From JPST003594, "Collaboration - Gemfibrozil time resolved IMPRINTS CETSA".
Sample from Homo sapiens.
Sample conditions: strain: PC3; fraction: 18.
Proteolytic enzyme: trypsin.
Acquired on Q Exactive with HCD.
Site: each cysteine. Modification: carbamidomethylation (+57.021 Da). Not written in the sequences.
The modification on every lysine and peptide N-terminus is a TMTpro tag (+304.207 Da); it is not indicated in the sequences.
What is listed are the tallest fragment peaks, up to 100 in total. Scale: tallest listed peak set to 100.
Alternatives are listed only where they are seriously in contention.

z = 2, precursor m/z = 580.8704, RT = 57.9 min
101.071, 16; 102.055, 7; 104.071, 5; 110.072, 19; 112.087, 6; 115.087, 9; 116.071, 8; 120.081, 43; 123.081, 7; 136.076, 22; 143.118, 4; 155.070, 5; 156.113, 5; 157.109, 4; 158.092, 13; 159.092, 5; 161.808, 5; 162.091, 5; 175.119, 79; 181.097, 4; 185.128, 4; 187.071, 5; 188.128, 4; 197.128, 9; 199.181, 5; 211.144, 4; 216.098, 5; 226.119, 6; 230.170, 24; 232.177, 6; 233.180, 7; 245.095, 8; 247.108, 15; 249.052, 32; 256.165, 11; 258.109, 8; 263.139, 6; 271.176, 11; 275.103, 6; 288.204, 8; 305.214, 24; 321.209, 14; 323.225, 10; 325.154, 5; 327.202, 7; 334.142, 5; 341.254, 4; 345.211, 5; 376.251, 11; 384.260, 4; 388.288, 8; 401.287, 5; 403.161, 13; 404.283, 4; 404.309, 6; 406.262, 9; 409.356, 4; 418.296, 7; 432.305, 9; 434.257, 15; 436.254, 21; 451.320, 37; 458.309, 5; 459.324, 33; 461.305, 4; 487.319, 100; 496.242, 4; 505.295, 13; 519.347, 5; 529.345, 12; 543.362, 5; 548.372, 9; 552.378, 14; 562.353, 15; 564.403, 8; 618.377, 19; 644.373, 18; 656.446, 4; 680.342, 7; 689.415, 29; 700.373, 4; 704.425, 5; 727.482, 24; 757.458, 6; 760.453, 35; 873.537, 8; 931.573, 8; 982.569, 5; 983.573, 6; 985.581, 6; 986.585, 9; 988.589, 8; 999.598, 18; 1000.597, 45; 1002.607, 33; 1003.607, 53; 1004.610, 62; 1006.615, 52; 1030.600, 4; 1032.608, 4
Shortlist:
1. EALAALLR, very high, 99%
Modifications: only the fixed ones | Calculated mass: 1159.7249 Da | Explained intensity: 25% | Taxon: Homo sapiens | Neutral mass: 1159.726 Da | Residues the ladder does not order: none
What each peak is: y1 at 175.119, y2 at 288.204, y3 at 401.287, y5 at 543.362, y6 at 656.446, y7 at 727.482, b1 at 434.257, b2 at 505.295, b3 at 618.377, b4 at 689.415, b5 at 760.453, b6 at 873.537, y1-H2O at 157.109, y1-NH3 at 158.092, y2-NH3 at 271.176, y3-NH3 at 384.260, a1 at 406.262, internal ALA at 256.165, internal ALAA at 327.202, E immonium at 102.055, R-NH3 immonium at 112.087, tag ion at 305.214